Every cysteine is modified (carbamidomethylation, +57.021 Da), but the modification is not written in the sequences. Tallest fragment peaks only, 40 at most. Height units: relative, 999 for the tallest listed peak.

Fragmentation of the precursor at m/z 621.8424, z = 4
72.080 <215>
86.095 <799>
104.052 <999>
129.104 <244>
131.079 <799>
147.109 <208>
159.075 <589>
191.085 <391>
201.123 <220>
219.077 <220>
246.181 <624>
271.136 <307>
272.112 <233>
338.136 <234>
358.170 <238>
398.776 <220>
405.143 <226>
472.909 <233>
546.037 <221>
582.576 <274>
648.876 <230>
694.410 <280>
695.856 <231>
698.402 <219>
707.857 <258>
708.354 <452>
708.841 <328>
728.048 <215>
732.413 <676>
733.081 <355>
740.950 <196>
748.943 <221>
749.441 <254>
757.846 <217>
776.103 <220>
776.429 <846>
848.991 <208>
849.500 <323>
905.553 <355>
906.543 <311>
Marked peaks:
y2: 246.181
y11++: 648.876
y12++: 698.402
y13++: 748.943
y15++: 848.991
y16++: 905.553
y20+++: 732.413
y21+++: 776.103
b2: 159.075
b4: 405.143
a2: 131.079
internal SM-CO: 191.085
internal TV: 201.123
internal SM: 219.077
imm V: 72.080
imm L/I: 86.095
imm M: 104.052
y13++ isotope: 749.441
y15++ isotope: 849.500
Match: ASMDNGVLTVTVPKEEVKKPDVK, strong, 90%
Formula: C108H186N28O36S; Intensity explained: 56%; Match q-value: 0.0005; Source protein: SHSP domain-containing protein (L484_006026, W9QE87); Protein positions: 128-150; Neutral mass: 2483.340 Da; Residues whose order the peaks leave open: A1-S2, N5-V7, T9-V10, P13-D21, V22-K23

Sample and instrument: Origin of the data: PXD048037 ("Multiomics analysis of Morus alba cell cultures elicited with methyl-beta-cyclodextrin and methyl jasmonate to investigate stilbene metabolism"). The sample derives from Morus alba. Experimental condition: material: suspension culture cells; extract: total protein, phenol extraction, tryptic digest; time: 24 h. Proteins were subjected to digestion with trypsin. Spectra were recorded on 6550 iFunnel Q-TOF LC/MS using CID fragmentation.